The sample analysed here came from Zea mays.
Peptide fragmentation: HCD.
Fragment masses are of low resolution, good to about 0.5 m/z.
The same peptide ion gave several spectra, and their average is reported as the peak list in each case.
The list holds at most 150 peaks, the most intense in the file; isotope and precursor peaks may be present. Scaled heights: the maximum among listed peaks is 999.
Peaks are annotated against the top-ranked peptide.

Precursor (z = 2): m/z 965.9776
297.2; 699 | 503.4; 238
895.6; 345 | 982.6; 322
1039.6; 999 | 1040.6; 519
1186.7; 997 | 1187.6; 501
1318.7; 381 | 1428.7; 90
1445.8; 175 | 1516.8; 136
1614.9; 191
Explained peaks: y(4) at 503.4, y(8) at 895.6, y(9) at 982.6, y(10) at 1039.6, y(10) 13C at 1040.6, y(11) at 1186.7, y(11) 13C at 1187.6, b(14) at 1428.7, y(13) at 1445.8, y(14) at 1516.8
Sequence: FVAPAQMFGSGTAYVTQR [0.90]
PTMs: none
Stretches of unproven order: F1-P4, Q6-M7, G11-Y14, V15-R18